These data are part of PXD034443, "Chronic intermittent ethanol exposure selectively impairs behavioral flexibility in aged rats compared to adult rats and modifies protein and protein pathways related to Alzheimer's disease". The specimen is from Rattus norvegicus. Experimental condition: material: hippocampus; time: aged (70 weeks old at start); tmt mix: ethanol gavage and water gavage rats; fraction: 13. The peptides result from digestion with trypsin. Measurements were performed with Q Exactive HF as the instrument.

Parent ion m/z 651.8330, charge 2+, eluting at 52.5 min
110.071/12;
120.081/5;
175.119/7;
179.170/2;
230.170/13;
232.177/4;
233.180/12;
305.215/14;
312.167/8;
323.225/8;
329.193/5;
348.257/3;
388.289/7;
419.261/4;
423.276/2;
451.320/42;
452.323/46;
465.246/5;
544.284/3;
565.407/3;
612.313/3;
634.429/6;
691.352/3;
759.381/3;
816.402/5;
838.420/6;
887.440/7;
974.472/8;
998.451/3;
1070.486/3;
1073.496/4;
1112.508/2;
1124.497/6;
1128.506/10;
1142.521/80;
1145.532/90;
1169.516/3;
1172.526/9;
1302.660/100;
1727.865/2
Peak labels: y1 175.119, y3 329.193, y6 544.284, y7 691.352, y8 838.420, b1 465.246, b2 612.313, b3 759.381, b4 816.402, b5 887.440, b6 974.472, y3-NH3 312.167, precursor 1302.660, imm(F) 120.081, whole tag 305.215
Assignment: (+304.21)-C(+57.02)FFGASPGR (confidence 90%)
Modified residues: a TMTpro tag on the N-terminus and carbamidomethylation on C1
Precursor error: +0.2 ppm
Intensity explained: 32%
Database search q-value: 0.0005
Organism: Rattus norvegicus
Neutral mass: 1301.651 Da